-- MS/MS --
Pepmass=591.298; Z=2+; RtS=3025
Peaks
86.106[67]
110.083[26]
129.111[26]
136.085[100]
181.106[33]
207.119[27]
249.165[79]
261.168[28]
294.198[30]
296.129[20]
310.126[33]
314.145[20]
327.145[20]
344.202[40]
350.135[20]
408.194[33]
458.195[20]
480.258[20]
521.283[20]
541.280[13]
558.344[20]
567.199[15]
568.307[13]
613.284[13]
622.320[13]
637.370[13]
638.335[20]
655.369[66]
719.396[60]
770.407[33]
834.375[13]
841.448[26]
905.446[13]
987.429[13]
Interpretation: IYADPTLM(ox)NK
Match confidence: 90%
Calculated mass: 1180.5798 Da; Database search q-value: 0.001; Precursor neutral mass: 1180.581 Da; Stretches of unproven order: I1-Y2, A3-P5, M8-K10
Assignments: 408.194 = y3, 521.283 = y4, 622.320 = y5, 770.407 = y7-CH4SO, 905.446 = y8

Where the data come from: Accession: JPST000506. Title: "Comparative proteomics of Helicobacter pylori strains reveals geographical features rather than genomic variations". Experimental condition: organism: Helicobacter pylori. The sample was digested using trypsin.